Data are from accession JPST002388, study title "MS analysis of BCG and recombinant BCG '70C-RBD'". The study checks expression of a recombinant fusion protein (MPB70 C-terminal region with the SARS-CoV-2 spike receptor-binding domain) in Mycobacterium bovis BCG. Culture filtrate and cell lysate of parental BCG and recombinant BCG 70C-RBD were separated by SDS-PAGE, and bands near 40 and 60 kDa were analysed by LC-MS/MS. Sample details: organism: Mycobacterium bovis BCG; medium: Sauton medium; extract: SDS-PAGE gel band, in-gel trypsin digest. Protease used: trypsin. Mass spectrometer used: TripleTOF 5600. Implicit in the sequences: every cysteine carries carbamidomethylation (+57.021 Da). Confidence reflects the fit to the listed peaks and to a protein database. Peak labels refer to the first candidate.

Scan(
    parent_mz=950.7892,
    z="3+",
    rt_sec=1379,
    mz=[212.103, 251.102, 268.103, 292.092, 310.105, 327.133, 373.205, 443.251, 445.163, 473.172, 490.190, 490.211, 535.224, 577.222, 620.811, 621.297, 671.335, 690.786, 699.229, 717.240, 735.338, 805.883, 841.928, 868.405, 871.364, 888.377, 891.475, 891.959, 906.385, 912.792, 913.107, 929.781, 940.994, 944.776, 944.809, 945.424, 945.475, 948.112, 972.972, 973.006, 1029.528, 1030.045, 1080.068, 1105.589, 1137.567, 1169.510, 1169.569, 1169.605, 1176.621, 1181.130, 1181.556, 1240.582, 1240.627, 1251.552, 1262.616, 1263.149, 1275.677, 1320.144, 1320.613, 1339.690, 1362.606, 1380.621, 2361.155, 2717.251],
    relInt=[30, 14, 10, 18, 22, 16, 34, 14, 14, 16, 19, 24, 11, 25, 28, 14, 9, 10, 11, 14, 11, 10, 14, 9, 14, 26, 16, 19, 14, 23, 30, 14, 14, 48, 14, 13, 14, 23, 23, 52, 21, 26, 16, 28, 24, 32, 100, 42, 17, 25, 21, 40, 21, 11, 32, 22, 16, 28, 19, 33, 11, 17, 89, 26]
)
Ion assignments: 373.205 y3; 621.297 y5; 735.338 y6; 1169.569 y10; 1240.582 y11; 620.811 y11^2+; 1339.690 y12; 841.928 y15^2+; 891.475 y16^2+; 973.006 y17^2+; 1029.528 y18^2+; 1080.068 y19^2+; 1137.567 y20^2+; 2361.155 y21; 1262.616 y22^2+; 1320.144 y23^2+; 212.103 b2; 327.133 b3; 490.190 b4; 577.222 b5; 906.385 b8; 671.335 y6-CH4SO; 1275.677 y12-CH4SO; 940.994 y17-CH4SO^2+; 310.105 b3-NH3; 473.172 b4-NH3; 888.377 b8-H2O; 1251.552 b11-H2O; 1380.621 b12-H2O; 944.776 prec-H2O^3+; 251.102 internal YS; 443.251 internal VTEL
Best match: NPDYSDTLYVTELVAPHTVNTM(+15.99)PEK
ID confidence: very strong, 99%
Formula: C125H192N30O44S | Intensity explained: 59% | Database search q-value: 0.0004 | Precursor neutral mass: 2849.346 Da | Order not shown by the fragments: N1-P2, T11-L13, P16-V19, T21-M22, P23-K25